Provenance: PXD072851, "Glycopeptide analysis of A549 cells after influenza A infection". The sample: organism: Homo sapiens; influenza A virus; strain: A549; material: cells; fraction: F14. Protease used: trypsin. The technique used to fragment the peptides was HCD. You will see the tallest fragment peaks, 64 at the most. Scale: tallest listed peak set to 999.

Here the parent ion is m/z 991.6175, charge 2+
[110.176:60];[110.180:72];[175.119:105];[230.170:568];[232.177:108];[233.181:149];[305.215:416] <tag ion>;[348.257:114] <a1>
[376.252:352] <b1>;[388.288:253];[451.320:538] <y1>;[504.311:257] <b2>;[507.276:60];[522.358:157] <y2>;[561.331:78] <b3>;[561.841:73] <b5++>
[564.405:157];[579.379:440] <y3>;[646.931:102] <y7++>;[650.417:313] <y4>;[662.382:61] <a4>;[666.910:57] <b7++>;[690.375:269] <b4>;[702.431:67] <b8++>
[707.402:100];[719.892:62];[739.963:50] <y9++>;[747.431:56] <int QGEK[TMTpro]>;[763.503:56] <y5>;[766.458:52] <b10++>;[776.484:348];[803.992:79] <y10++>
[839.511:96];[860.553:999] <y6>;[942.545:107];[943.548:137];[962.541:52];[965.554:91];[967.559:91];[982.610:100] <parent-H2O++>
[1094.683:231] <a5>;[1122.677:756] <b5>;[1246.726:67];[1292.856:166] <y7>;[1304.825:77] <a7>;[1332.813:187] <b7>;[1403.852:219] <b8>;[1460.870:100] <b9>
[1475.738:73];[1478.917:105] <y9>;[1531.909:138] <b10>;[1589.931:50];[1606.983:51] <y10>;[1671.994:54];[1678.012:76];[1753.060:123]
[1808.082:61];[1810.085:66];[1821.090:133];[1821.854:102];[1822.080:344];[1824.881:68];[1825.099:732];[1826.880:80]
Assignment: [TMTpro]-AQGEK[TMTpro]PLAGAK[TMTpro]
ID confidence: confident, 99%
Calculated mass: 1981.2142 Da; Precursor mass error: +3.2 ppm; Explained intensity: 59%; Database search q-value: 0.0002; Observed mass: 1981.220 Da; Residues whose order the peaks leave open: none